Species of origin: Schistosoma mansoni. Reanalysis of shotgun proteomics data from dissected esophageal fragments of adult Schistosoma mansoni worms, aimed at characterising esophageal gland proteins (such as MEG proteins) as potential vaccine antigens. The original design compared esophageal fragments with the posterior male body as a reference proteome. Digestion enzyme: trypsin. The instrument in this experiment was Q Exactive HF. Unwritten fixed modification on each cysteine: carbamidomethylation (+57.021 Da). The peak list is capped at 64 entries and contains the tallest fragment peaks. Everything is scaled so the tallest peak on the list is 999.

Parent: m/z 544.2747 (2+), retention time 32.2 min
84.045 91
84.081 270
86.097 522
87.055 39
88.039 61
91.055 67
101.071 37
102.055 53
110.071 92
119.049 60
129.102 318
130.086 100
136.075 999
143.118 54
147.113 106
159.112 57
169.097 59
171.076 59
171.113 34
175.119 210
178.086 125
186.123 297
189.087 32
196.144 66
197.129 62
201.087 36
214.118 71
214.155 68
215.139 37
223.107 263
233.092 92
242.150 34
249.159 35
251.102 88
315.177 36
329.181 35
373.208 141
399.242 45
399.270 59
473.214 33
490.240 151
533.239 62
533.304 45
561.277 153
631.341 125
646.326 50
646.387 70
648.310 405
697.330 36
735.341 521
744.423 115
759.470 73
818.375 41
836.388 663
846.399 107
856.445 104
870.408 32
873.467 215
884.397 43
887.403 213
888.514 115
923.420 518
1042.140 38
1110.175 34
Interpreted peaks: {"imm E-H2O": 84.045, "imm K-NH3": 84.081, "imm L/I": 86.097, "a(1)": 101.071, "imm E": 102.055, "y(1)-H2O": 129.102, "y(1)-NH3": 130.086, "y(1)": 147.113, "a(2)": 214.155, "b(2)": 242.150, "y(3)": 373.208, "y(4)": 533.239, "y(5)": 646.326, "b(6)-H2O": 697.330, "y(7)": 846.399, "b(8)-H2O": 923.420}
Assignment: QIAEICPEK (0.98)
Modified residues: only the fixed ones; Theoretical neutral mass: 1086.5379 Da; Mass error: -2.8 ppm; Explained intensity: 28%; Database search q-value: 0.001; From protein: Twinfilin (A0A5K4F4J4); Location: 223-231; Taxon: Schistosoma mansoni; Residues whose order the peaks leave open: Q1-I2, A3-E4, P7-E8
Probable second peptide in the scan: YSTSSAWER (2+), giving y(1) 175.119, b(2) 251.102, y(3) 490.240, y(4) 561.277, y(5) 648.310, y(6) 735.341, y(7) 836.388